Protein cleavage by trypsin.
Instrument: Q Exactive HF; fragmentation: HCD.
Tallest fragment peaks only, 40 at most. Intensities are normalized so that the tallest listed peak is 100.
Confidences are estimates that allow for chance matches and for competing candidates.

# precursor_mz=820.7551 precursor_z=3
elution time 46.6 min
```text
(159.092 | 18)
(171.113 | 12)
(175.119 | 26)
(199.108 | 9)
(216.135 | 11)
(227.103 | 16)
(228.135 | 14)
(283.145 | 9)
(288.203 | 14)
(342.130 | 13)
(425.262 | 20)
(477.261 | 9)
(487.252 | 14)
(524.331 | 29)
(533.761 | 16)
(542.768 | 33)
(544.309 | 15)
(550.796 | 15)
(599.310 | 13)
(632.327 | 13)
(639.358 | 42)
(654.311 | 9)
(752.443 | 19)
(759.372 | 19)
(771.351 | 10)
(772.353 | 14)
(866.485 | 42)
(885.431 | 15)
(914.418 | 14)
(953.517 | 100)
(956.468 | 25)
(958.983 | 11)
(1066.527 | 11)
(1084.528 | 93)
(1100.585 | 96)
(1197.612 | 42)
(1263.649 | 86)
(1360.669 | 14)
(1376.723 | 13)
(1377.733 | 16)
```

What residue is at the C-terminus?
Arginine, i.e. R.

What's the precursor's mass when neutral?
Subtract 1.00728 from the m/z and multiply the result by 3: 2459.243 Da.

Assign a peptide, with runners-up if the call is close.
GLGTSKPEDAQIYFSNLDVHLR, probability 99%

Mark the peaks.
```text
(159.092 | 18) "unassigned"
(171.113 | 12) "b2"
(175.119 | 26) "y1"
(199.108 | 9) "internal PE-28"
(216.135 | 11) "internal SK"
(227.103 | 16) "internal PE"
(228.135 | 14) "b3"
(283.145 | 9) "unassigned"
(288.203 | 14) "y2"
(342.130 | 13) "internal PED"
(425.262 | 20) "y3"
(477.261 | 9) "y8^2"
(487.252 | 14) "unassigned"
(524.331 | 29) "y4"
(533.761 | 16) "b11-18^2"
(542.768 | 33) "b11^2"
(544.309 | 15) "b6"
(550.796 | 15) "y9^2"
(599.310 | 13) "b12^2"
(632.327 | 13) "y10^2"
(639.358 | 42) "y5"
(654.311 | 9) "internal PEDAQI"
(752.443 | 19) "y6"
(759.372 | 19) "unassigned"
(771.351 | 10) "unassigned"
(772.353 | 14) "unassigned"
(866.485 | 42) "y7"
(885.431 | 15) "b9"
(914.418 | 14) "unassigned"
(953.517 | 100) "y8"
(956.468 | 25) "b10"
(958.983 | 11) "y16^2"
(1066.527 | 11) "unassigned"
(1084.528 | 93) "b11"
(1100.585 | 96) "y9"
(1197.612 | 42) "b12"
(1263.649 | 86) "y10"
(1360.669 | 14) "b13"
(1376.723 | 13) "y11"
(1377.733 | 16) "y11 isotope"
```

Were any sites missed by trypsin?
No, none.

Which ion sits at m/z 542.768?
The ion at m/z 542.768 is b11^2, corresponding to the first 11 residues (GLGTSKPEDAQ), charge 2+.